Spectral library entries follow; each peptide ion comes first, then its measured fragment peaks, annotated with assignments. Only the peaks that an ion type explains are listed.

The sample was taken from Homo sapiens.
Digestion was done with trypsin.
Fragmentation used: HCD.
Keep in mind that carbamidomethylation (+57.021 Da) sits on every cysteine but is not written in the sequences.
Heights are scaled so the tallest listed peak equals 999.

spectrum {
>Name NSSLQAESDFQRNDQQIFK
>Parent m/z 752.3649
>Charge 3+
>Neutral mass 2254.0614
|mass|RA|Annotation|
|---|---|---|
|863.416|999|y14++|
|202.083|736|b2|
|927.448|649|y15++|
|1027.507|579|y17++|
|271.104|440|b3-H2O|
|918.935|423|y15-NH3++|
|174.088|377|a2|
|983.989|367|y16++|
|201.124|343|int(SL)|
|294.182|342|y2|
|763.377|341|y12++|
|827.897|339|y13++|
|173.129|319|int(SL-CO)|
|384.190|276|b4-H2O|
|147.113|250|y1|
|129.103|222|y1-H2O|
|289.116|164|b3|
|662.346|163|y10++|
|101.072|158|Imm-Q|
|918.446|152|y15-H2O++|
|120.081|141|Imm-F|
|819.385|113|y13-NH3++|
|1071.517|94|y18++ iso1|
|242.149|93|int(LQ)|
|185.056|91|b2-NH3|
|184.072|89|b2-H2O|
|130.087|88|y1-NH3|
|276.173|73|y2-H2O|
|1071.013|50|y18++|
|720.353|49|y11++ iso1|
|719.854|45|y11++|
|975.476|44|y16-NH3++|
|818.885|42|y13-H2O++|
|407.264|40|y3|
}
Conf.: 99%

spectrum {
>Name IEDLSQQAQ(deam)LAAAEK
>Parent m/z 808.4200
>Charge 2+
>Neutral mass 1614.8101
|mass|RA|Annotation|
|---|---|---|
|358.161|999|b3|
|243.134|763|b2|
|1145.576|687|y11|
|215.138|591|a2|
|129.102|547|y1-H2O|
|802.421|530|y8|
|930.481|446|y9|
|1373.681|435|y13|
|147.113|424|y1|
|1058.535|356|y10|
|201.124|352|int(LS)|
|602.349|333|y6|
|489.269|207|y5|
|101.072|181|Imm-Q|
|347.193|169|y3|
|229.118|160|int(DL)|
|329.145|154|int(QAQ(deam))|
|102.055|149|Imm-E|
|731.385|133|y7|
|913.463|131|y9-NH3|
|343.160|120|int(AAAE)|
|418.229|119|y4|
|216.097|109|int(SQ)|
|185.128|106|int(LA)|
|173.129|104|int(LS-CO)|
|245.077|95|int(ED)|
}
Conf.: 90%

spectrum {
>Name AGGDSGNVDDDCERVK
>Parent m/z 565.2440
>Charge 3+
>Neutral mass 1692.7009
|mass|RA|Annotation|
|---|---|---|
|697.306|999|y12++|
|811.841|846|y15++|
|129.066|621|b2|
|783.331|584|y14++|
|653.790|547|y11++|
|1036.438|448|y8|
|754.819|291|y13++|
|101.072|284|a2|
|921.410|224|y7|
|568.257|222|y9++|
|625.278|218|y10++|
|691.357|216|y5|
|518.722|188|y8++|
|186.088|182|b3|
|806.384|160|y6|
|461.209|150|y7++|
|230.078|143|int(GGD)|
|803.328|130|y15-NH3++|
|259.105|129|int(SGN)|
|802.837|126|y15-H2O++|
|301.114|125|b4|
|273.120|125|a4|
|1135.504|120|y9|
|688.797|115|y12-NH3++|
|774.824|105|y14-NH3++|
|115.051|105|int(GG)|
|147.113|98|y1|
|402.283|92|y3|
|172.072|91|int(GN)|
|129.103|81|y1-H2O|
|127.051|80|int(SG-H2O)|
|173.056|79|int(GD)|
|1018.429|75|y8-H2O|
|145.061|73|int(SG)|
|774.328|69|y14-H2O++|
|746.307|65|y13-NH3++|
|346.182|63|y5++|
|203.067|61|int(DS)|
|317.108|56|int(GGDS)|
|403.695|56|y6++|
|745.813|55|y13-H2O++|
|645.279|50|y11-NH3++|
|130.087|47|y1-NH3|
|688.299|47|y12-H2O++|
|260.089|47|int(GDS)|
}
Conf.: 99%

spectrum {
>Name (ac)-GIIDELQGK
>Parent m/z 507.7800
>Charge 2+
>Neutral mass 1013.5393
|mass|RA|Annotation|
|---|---|---|
|689.347|999|y6|
|802.432|370|y7|
|213.124|333|b2|
|574.319|232|y5|
|204.135|200|y2|
|445.277|165|y4|
|326.208|162|b3|
|298.213|126|a3|
|315.165|95|y3-NH3|
|332.194|95|y3|
|229.119|87|int(ID)|
|199.181|85|int(II-CO)|
|358.161|82|int(IDE)|
|129.103|78|y1-H2O|
|185.128|75|a2|
|314.183|57|y3-H2O|
|245.076|55|int(DE)|
|441.234|46|b4|
|570.276|44|b5|
|201.124|43|int(ID-CO)|
|186.124|43|y2-H2O|
|556.308|39|y5-H2O|
|147.113|36|y1|
|671.337|36|y6-H2O|
|227.176|34|int(II)|
|342.202|34|int(IID)|
|785.406|32|y7-NH3|
|242.150|17|int(LQ)|
|486.219|17|int(DELQ)|
|130.086|16|y1-NH3|
|471.246|15|int(IIDE)|
|784.417|13|y7-H2O|
|187.109|11|y2-NH3|
}
Conf.: 90%